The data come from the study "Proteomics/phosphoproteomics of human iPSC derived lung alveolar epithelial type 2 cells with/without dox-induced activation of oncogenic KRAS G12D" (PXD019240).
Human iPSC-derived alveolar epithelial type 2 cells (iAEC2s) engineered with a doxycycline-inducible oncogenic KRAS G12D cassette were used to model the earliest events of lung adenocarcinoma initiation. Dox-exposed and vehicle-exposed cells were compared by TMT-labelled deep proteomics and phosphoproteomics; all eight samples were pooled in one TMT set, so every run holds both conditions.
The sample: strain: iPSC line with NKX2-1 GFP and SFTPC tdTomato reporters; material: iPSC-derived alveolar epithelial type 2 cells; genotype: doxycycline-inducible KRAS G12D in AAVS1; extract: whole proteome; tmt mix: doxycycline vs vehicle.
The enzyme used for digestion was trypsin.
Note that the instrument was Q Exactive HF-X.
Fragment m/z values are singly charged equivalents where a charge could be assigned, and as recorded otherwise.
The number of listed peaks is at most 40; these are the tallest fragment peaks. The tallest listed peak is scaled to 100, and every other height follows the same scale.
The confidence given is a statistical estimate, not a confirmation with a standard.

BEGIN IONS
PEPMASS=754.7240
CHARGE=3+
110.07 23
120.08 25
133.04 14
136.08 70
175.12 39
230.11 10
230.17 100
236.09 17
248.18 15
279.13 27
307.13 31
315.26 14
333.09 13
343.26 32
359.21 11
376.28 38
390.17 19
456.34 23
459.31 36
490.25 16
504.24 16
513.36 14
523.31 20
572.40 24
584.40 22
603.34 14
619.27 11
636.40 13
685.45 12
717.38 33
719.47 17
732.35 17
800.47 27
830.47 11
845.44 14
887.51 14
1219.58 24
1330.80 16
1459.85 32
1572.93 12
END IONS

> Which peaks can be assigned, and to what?
120.08 imm F, 133.04 imm C(cam), 230.11 internal GAT, 230.17 intact tag, 315.26 a1, 333.09 internal C(+57.02)GD, 343.26 b1, 376.28 y1, 456.34 b2, 459.31 y2-CH4SO, 513.36 b3, 523.31 y2, 572.40 y3-CH4SO, 584.40 b4, 636.40 y3, 685.45 b5, 719.47 y4-CH4SO, 800.47 b6, 887.51 b7, 1219.58 b10

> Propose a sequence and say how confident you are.
(+229.16)-IIGATDSC(+57.02)GDLM(+15.99)FLM(+15.99)K(+229.16) (99%)

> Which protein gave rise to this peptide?
Chromobox protein homolog 5 (CBX5, P45973), residues 126 to 141.

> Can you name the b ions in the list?
b1, b2, b3, b4, b5, b6, b7 and b10.

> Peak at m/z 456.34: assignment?
Ion: b2. m/z: 456.34. Corresponds to the first 2 residues (II), charge 1+.

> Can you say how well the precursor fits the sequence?
Taking 754.7243 as the calculated m/z, the error equals -0.4 ppm.